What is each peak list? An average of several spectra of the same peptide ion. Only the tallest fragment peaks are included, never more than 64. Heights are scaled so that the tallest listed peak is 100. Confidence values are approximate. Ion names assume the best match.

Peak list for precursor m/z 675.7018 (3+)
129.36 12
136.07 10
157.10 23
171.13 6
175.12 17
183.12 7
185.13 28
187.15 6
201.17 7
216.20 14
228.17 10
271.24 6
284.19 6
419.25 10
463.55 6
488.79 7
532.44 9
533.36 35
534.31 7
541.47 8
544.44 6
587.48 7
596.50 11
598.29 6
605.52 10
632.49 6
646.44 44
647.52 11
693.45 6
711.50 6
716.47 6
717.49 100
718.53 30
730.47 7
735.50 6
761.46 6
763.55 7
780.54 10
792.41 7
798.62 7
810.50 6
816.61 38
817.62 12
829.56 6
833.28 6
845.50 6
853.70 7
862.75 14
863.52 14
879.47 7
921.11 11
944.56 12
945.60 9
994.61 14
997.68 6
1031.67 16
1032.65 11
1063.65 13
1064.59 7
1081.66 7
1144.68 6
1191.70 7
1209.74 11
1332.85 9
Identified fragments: y1 at 175.12; y3 at 419.25; y4 at 533.36; y5 at 646.44; y6 at 717.49; y7 at 816.61; y8 at 944.56; y9 at 1031.67; y10 at 1144.68; y12 at 1332.85; y13++ at 735.50; y17++ at 921.11; b2 at 185.13; b3 at 284.19; b7 at 693.45; b8 at 780.54; b10 at 994.61; b11 at 1081.66; b11++ at 541.47; b12 at 1209.74; b12++ at 605.52; y2-NH3 at 271.24; y16-H2O++ at 862.75; b10-H2O++ at 488.79; b11-H2O at 1063.65; b11-H2O++ at 532.44; b12-H2O at 1191.70; b12-H2O++ at 596.50; y1-H2O or a2 at 157.10; y4 isotope at 534.31; y5 isotope at 647.52; y6 isotope at 718.53; y7 isotope at 817.62; y8 isotope at 945.60; y9 isotope at 1032.65
Sequence: LAVQSGHSTLSQVALNMLR
Chance of being right: 0.99
Formula: C86H149N27O27S; Calculated monoisotopic mass: 2024.0837 Da; Matched intensity: 73%

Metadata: Material from Zea mays was analysed. Tandem mass spectra were obtained by HCD. Fragment m/z values are accurate only to about 0.5.